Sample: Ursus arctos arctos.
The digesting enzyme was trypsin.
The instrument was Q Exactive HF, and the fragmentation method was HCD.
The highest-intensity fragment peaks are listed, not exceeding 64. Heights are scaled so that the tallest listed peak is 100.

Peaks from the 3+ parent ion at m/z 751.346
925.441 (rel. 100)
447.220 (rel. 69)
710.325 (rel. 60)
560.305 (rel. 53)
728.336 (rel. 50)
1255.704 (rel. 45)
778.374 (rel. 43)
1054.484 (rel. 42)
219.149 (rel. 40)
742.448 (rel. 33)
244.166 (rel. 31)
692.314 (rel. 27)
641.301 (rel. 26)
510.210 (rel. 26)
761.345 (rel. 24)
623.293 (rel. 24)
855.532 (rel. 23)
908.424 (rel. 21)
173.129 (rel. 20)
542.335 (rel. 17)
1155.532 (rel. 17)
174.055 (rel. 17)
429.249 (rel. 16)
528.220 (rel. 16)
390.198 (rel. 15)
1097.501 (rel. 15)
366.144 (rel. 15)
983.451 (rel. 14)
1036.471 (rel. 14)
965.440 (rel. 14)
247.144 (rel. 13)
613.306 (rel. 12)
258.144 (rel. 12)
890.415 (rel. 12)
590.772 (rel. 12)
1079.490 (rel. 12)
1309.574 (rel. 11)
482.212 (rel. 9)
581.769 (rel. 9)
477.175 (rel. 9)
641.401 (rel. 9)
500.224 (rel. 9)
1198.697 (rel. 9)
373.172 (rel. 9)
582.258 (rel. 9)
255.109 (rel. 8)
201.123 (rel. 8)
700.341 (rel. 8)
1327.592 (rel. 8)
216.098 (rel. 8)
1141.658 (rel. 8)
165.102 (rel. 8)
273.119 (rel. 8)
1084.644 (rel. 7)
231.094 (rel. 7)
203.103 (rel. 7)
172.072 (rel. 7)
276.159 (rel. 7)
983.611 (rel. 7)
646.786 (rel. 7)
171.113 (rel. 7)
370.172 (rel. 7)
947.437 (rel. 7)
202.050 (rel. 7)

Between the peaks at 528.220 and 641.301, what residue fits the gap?
The gap equals 113.081 and corresponds to leucine or isoleucine (L/I), which has a residue mass of 113.084.

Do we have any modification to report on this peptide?
Yes, specifically dioxidation on W15.

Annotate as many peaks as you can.
171.11 (int(LG)); 172.07 (int(GN)); 173.13 (int(LS-28)); 201.12 (int(LS)); 216.10 (int(NT)); 255.11 (int(TGN-18)); 258.14 (y2-18); 273.12 (int(TGN)); 366.14 (int(FW(diox))); 370.17 (int(PTGN)); 373.17 (y3-17); 390.20 (y3); 447.22 (y4); 500.22 (a5); 510.21 (b5-18); 528.22 (b5); 560.31 (y5); 590.77 (b12-18^2+); 613.31 (a6); 623.29 (b6-18); 641.30 (b6); 700.34 (a7); 710.33 (b7-18); 728.34 (b7); 761.35 (y6-17); 778.37 (y6); 908.42 (b9-18); 925.44 (y7); 965.44 (b10-18); 983.45 (b10); 1036.47 (y8-18); 1054.48 (y8); 1079.49 (b11-18); 1097.50 (b11); 1155.53 (y9); 1309.57 (b13-18); 1327.59 (b13)

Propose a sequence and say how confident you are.
EGFGHLSPTGNTEFW(diox)LGNEK (confidence 0.90)

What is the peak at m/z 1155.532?
Ion y9 is the peak at m/z 1155.532: the last 9 residues (TEFWLGNEK), charge 1+.